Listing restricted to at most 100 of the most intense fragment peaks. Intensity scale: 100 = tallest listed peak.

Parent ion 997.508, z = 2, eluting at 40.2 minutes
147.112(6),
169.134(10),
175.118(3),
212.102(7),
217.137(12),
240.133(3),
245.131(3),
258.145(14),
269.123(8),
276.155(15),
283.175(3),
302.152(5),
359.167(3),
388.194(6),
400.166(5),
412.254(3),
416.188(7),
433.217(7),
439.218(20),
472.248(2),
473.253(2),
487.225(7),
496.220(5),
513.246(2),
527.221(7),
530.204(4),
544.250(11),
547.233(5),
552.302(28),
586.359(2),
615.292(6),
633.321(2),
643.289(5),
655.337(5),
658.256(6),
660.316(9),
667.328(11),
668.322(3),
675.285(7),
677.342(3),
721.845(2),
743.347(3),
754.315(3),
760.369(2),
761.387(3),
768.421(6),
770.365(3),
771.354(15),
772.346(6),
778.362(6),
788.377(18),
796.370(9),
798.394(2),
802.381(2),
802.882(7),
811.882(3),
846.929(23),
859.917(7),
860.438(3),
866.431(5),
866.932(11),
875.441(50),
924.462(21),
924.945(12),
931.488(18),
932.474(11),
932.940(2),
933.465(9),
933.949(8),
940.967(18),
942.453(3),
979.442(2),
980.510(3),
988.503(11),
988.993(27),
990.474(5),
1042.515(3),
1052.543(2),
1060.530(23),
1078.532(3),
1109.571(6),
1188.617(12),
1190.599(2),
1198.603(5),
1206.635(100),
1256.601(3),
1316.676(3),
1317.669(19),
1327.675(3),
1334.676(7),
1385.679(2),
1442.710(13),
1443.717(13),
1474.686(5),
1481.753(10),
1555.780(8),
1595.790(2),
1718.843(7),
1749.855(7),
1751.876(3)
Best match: IMGPNFQPGKKEDLYEK
Confidence: very high
Molecular formula: C90H140N22O27S | Theoretical neutral mass: 1992.9979 Da | Bonds covered: 16 of 16 | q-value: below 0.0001 | From protein: Tr-type G domain-containing protein (A0A7M7G7I0) | Residues: 415-431 | Species: Nasonia vitripennis | Order not fixed by the main ion series: none
Annotation:
147.11: y1
212.10: int(PN)
217.14: a2
245.13: b2
258.15: y2-H2O
269.12: int(GPN)
276.16: y2
283.18: int(PGK)
302.15: b3
359.17: int(PNF)
400.17: int(MGPN)
416.19: int(GPNF)
439.22: y3
487.23: int(PNFQ)
496.22: b5-NH3
513.25: b5
552.30: y4
643.29: b6-NH3
655.34: b12-H2O++
660.32: b6
667.33: y5
721.85: b13++
770.37: b7-H2O
771.35: b7-NH3
778.36: y6-H2O
788.38: b7
796.37: y6
798.39: y13++
846.93: y14++
859.92: b15++
866.43: y15-H2O++
866.93: y15-NH3++
875.44: y15++
924.46: y7
940.97: y16++
942.45: b9
988.50: prec-H2O++
988.99: prec-NH3++
1052.54: y8
1109.57: y9
1188.62: y10-H2O
1206.64: y10
1316.68: y11-H2O
1317.67: y11-NH3
1327.68: b12
1334.68: y11
1442.71: b13
1443.72: b13 iso1
1481.75: y12
1555.78: b14
1595.79: y13
1718.84: b15
1749.86: y15

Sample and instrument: This one is from Nasonia vitripennis. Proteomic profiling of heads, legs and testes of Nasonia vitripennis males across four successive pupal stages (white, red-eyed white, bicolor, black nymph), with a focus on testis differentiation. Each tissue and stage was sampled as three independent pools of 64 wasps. Protease used: trypsin. Spectra were acquired on Q Exactive HF.